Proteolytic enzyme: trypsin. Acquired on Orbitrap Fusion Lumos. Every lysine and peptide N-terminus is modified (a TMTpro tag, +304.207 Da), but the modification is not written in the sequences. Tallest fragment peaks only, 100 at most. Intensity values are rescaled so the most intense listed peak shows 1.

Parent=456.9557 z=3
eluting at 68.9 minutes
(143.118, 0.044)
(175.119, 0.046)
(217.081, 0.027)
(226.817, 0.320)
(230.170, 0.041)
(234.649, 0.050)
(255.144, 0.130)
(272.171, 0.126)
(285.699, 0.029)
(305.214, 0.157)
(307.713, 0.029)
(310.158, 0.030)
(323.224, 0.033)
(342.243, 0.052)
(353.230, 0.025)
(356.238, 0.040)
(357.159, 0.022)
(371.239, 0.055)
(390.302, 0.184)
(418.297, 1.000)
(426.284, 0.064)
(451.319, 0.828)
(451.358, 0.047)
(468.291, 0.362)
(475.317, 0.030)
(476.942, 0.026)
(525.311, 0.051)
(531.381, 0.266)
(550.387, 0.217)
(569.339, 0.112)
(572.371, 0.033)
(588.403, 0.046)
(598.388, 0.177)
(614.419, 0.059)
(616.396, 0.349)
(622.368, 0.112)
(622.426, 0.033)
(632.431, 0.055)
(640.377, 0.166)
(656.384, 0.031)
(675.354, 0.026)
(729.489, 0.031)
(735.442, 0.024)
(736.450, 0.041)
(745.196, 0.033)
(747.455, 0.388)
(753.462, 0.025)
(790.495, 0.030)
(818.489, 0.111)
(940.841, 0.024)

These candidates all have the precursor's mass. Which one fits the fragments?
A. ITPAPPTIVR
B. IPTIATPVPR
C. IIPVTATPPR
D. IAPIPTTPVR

Answer: B

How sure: 99%
Explained peaks: 175.119 is y1 | 234.649 is y4(2+) | 255.144 is y2-NH3 | 272.171 is y2 | 305.214 is whole tag | 353.230 is y3-H2O | 371.239 is y3 | 390.302 is a1 | 418.297 is b1 | 468.291 is y4 | 569.339 is y5 | 588.403 is a3 | 598.388 is b3-H2O | 616.396 is b3 | 622.368 is y6-H2O | 640.377 is y6 | 735.442 is y7-H2O | 753.462 is y7